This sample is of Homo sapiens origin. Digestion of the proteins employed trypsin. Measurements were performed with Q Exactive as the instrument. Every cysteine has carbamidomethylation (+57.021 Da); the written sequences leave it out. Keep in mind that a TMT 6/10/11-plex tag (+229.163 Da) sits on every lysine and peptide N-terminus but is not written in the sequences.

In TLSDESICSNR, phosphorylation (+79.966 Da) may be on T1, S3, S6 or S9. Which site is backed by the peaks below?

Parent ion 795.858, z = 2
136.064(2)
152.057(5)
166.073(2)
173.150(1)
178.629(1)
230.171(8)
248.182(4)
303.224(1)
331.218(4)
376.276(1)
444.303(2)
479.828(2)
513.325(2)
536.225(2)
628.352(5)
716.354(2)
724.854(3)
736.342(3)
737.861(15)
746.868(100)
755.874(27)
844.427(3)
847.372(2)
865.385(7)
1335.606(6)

Modified at S3: TLS[Phospho]DESICSNR. Supporting ion data: b1 at 331.218 and b2 at 444.303. Fit: S3, not T1. y6 at 736.342 and y7 at 865.385 can be explained by S3 but not by S6. The evidence from y4 at 536.225, y6 at 736.342 and y7 at 865.385 fits S3 and not S9.

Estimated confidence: 99%
Fragment ions:
  536.225 y4
  736.342 y6
  865.385 y7
  331.218 b1
  444.303 b2
  847.372 y7-H2O
  513.325 b3-H3PO4
  628.352 b4-H3PO4
  844.427 b6-H3PO4
  303.224 a1
  746.868 p-H3PO4^2+
  230.171 tag ion